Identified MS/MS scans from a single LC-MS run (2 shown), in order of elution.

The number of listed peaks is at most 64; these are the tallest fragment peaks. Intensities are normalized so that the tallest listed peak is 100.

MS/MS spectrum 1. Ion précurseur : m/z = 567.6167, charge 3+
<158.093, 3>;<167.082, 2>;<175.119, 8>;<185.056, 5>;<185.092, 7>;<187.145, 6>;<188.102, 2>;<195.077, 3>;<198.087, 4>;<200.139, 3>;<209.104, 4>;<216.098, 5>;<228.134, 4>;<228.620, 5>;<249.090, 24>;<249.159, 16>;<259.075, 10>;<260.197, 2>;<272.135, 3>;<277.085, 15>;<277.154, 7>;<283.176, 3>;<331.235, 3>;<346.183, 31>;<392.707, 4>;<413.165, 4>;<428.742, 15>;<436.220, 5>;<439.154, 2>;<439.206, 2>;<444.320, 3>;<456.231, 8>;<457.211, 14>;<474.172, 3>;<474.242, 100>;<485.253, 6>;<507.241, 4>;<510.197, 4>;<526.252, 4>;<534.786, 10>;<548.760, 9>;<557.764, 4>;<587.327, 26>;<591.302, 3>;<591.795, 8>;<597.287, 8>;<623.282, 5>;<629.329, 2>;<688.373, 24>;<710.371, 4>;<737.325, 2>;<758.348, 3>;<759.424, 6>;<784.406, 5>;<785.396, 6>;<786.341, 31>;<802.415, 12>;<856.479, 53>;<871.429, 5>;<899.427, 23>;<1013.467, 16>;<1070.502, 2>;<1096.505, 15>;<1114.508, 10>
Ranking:
* YLAHN(+0.98)GEINTIQGNR, probability 0.95
Backbone bonds with an ion: 9 of 14
What each peak is: 175.119: y1 +R, 346.183: y3 +GN, 474.242: y4 +Q, 587.327: y5 +I, 688.373: y6 +T, 802.415: y7 +N, 277.154: b2 +YL, 485.253: b4 +AH, 786.341: b7 +N(+0.98)GE, 899.427: b8 +I, 1013.467: b9 +N, 507.241: b9++, 1114.508: b10 +T, 557.764: b10++, 158.093: y1-NH3, 272.135: y2-NH3, 456.231: y4-H2O, 457.211: y4-NH3, 784.406: y7-H2O, 785.396: y7-NH3, 392.707: y7-H2O++, 1096.505: b10-H2O, 548.760: b10-H2O++, 249.159: a2, 758.348: a7, 871.429: a8, 188.102: int NT-CO, 198.087: int NT-H2O, 200.139: int IN-CO, 209.104: int AH, 216.098: int NT, 228.134: int IN, 439.154: int HN(+0.98)GE

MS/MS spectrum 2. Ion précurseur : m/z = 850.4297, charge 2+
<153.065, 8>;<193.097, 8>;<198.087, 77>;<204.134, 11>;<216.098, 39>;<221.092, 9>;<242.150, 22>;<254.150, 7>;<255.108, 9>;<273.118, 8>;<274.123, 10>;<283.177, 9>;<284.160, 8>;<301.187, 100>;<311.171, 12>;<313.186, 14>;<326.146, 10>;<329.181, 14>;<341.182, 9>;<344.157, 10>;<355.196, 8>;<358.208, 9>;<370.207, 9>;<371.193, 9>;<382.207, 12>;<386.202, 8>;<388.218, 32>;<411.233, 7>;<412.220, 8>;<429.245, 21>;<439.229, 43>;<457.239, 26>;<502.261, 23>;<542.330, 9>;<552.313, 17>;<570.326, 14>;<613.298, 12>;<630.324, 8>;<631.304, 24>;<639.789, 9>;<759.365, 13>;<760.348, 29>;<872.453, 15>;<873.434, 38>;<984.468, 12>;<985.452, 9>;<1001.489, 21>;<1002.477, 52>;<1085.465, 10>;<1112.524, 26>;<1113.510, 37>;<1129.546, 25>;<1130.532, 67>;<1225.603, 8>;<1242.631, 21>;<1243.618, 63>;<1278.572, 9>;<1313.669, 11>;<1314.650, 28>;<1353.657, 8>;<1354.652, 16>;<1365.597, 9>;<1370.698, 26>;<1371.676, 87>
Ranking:
* GSALGALQELEQ(+0.98)NSPGK, probability 0.90
* GSALGALQELEQN(+0.98)SPGK, probability 0.10
The fragments leave the site open.
Backbone bonds with an ion: 13 of 16
What each peak is for the leading candidate: 204.134: y2 +GK, 301.187: y3 +P, 388.218: y4 +S, 502.261: y5 +N, 631.304: y6 +Q(+0.98), 760.348: y7 +E, 873.434: y8 +L, 1002.477: y9 +E, 1130.532: y10 +Q, 1243.618: y11 +L, 1314.650: y12 +A, 1371.676: y13 +G, 216.098: b3 +GSA, 329.181: b4 +L, 386.202: b5 +G, 457.239: b6 +A, 570.326: b7 +L, 283.177: y3-H2O, 284.160: y3-NH3, 370.207: y4-H2O, 371.193: y4-NH3, 613.298: y6-H2O, 984.468: y9-H2O, 985.452: y9-NH3, 1112.524: y10-H2O, 1113.510: y10-NH3, 1225.603: y11-H2O, 1353.657: y13-H2O, 1354.652: y13-NH3, 198.087: b3-H2O, 311.171: b4-H2O, 439.229: b6-H2O, 552.313: b7-H2O, 358.208: a5, 429.245: a6, 542.330: a7, 242.150: int LQ, 313.186: int ALQ

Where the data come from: The material is from Aquifex aeolicus. Sample conditions: strain: VF5; material: cells; medium: SME mineral medium with H2/CO2 and thiosulfate; time: late exponential phase; extract: soluble fraction. The digestion used trypsin. The instrument was Q Exactive, and the fragmentation method was HCD.